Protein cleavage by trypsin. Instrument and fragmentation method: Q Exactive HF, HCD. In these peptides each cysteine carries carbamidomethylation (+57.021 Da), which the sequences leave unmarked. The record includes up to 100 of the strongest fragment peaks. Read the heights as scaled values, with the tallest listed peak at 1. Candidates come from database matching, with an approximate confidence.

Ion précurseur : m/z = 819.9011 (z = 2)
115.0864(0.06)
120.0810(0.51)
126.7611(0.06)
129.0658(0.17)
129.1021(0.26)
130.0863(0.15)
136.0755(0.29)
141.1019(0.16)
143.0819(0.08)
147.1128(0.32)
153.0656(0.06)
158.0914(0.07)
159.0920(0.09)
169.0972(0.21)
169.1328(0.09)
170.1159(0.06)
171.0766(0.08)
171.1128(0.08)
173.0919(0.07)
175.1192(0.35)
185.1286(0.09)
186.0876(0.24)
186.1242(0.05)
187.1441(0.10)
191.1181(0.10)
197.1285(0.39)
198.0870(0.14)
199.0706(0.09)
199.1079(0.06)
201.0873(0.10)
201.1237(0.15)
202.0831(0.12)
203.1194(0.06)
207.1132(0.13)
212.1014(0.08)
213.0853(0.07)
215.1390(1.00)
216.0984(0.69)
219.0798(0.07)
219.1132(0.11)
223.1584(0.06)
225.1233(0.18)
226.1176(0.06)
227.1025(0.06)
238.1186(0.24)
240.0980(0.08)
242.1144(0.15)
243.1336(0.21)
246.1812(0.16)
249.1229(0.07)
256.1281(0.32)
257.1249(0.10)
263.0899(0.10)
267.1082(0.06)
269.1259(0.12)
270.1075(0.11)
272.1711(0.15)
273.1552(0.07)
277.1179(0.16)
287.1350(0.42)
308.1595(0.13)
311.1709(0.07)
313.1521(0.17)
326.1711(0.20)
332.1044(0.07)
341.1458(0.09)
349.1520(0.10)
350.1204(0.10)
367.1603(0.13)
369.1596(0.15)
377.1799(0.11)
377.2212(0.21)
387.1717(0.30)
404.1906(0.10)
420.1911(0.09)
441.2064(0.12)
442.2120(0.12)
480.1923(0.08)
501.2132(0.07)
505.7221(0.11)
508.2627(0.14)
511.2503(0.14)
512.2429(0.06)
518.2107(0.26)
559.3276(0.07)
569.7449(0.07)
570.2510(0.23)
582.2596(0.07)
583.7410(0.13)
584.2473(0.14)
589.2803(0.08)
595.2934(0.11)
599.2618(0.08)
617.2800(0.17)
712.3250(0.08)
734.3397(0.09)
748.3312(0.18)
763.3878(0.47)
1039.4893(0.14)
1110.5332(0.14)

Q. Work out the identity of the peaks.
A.
  215.1390 a2
  120.0810 immonium F
  763.3878 y7
  287.1350 int TNA
  256.1281 int PAS
  147.1128 y1
  387.1717 int PASM
  129.1021 y1-18
  518.2107 int PASMM
  238.1186 int PAS-18
  243.1336 b2
  377.2212 y3
  326.1711 b3-18
  225.1233 b2-18
  617.2800 int PASMMV
  246.1812 y2
  130.0863 y1-17
  508.2627 y4
  511.2503 b5-18
  1110.5332 y10
  1039.4893 y9
  269.1259 int TNA-18
  595.2934 y5
  257.1249 int NAA
  350.1204 int SMM
  404.1906 int NAAF

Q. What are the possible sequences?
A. EITNAAFEPASMMVK (0.99)

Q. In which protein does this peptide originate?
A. Tubulin alpha-2 chain (TUBA2, P09205), residues 290 to 304 (other genes whose proteins hold it: 1).

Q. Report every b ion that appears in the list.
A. b2.

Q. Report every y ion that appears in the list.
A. y1, y2, y3, y4, y5, y7, y9 and y10.